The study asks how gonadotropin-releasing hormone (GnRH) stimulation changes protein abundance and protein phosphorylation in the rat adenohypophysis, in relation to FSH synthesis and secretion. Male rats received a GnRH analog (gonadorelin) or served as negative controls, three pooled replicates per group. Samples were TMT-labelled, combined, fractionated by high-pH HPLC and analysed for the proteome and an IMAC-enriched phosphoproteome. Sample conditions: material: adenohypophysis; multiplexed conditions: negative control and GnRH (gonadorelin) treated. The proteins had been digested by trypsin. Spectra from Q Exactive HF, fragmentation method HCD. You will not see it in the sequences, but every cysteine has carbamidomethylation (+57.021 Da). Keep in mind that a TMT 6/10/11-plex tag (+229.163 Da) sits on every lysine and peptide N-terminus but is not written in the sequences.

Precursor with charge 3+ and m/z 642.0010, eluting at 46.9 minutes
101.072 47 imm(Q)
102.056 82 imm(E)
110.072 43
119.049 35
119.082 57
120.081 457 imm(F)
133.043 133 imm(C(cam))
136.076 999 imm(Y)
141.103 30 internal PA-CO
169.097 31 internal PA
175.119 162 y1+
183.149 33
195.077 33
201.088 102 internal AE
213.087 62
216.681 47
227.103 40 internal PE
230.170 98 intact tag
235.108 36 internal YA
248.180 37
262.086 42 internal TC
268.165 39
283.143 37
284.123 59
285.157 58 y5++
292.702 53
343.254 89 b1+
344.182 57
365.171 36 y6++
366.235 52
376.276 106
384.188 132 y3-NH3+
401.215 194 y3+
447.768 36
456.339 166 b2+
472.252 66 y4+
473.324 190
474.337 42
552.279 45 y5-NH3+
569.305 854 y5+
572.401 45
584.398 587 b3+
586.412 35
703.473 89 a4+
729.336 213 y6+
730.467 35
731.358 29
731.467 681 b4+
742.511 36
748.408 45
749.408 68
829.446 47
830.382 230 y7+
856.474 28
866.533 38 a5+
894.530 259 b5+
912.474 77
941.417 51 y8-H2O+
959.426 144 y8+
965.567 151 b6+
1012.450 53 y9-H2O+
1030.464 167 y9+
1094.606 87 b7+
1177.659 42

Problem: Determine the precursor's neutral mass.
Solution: It comes to 1922.981 Da, via (m/z − 1.00728) × 3.

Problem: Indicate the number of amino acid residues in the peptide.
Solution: Peptide length = 14 residues.

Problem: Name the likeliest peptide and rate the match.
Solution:
* LLQFYAETCPAPER - 99%